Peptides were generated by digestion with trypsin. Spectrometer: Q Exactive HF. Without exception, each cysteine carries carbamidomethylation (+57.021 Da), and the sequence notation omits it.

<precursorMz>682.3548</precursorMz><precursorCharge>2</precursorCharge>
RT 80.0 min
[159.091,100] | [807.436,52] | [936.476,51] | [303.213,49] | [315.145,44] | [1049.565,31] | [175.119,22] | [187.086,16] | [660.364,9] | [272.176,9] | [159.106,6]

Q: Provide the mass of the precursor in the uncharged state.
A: By the relation M = (m/z − 1.00728) × 2, M is 1362.695 Da.

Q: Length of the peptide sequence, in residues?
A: 11 residues long.

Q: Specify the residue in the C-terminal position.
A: R, that is, arginine.

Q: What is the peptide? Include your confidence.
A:
1. GAWLEFEIDKR, probability 99%

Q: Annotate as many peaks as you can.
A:
175.119,y1 +R
303.213,y2 +K
660.364,y5 +EID
807.436,y6 +F
936.476,y7 +E
1049.565,y8 +L
315.145,b3 +GAW
159.091,imm W

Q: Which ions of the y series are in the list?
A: y1, y2, y5, y6, y7 and y8.